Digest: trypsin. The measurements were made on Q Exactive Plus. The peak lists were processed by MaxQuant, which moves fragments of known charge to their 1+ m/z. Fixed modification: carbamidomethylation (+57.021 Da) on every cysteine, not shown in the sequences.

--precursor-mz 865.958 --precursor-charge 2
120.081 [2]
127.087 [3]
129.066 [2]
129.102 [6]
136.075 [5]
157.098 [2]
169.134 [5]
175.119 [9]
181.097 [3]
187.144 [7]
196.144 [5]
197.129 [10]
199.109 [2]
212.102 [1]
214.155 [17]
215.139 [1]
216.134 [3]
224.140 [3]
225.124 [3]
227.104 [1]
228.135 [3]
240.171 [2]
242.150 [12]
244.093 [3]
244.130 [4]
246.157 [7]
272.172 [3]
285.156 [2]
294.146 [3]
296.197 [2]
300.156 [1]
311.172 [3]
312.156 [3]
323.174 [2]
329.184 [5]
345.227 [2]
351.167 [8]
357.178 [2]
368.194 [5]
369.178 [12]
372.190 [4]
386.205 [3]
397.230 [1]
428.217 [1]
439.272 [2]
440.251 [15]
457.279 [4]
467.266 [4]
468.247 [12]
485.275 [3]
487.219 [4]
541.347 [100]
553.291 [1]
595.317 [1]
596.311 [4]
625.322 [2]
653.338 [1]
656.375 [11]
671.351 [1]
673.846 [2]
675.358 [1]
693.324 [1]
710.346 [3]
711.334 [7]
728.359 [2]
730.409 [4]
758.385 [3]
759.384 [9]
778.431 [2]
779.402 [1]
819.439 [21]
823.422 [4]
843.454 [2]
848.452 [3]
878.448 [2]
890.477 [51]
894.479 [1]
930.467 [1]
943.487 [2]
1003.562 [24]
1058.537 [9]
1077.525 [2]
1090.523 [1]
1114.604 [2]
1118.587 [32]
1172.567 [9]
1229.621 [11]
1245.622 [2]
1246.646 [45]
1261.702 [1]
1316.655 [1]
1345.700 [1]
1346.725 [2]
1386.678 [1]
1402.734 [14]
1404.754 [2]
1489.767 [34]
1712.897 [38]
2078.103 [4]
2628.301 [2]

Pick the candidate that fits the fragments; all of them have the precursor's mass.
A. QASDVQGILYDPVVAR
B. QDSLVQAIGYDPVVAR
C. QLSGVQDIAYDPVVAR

Answer: C, QLSGVQDIAYDPVVAR.

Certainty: 99%
Fragment assignments:
129.102	internal-GV-28
136.075	imm Y
157.098	internal-GV
169.134	internal-PV-28
175.119	y1
197.129	internal-PV
214.155	a2
224.140	b2-18
225.124	b2-17
228.135	internal-VQ
242.150	b2
244.093	internal-QD
244.130	internal-SGV
246.157	y2
285.156	internal-GVQ
296.197	internal-PVV
300.156	internal-DIA
311.172	b3-18
312.156	b3-17
329.184	b3
345.227	y3
357.178	internal-QDI
368.194	b4-18
369.178	b4-17
372.190	internal-SGVQ
386.205	b4
428.217	internal-QDIA
457.279	a5
467.266	b5-18
468.247	b5-17
485.275	b5
541.347	y5
595.317	b6-18
596.311	b6-17
656.375	y6
710.346	b7-18
711.334	b7-17
728.359	b7
819.439	y7
890.477	y8
1003.562	y9
1118.587	y10
1172.567	b11-18
1229.621	y11-17
1246.646	y11
1402.734	y13
1489.767	y14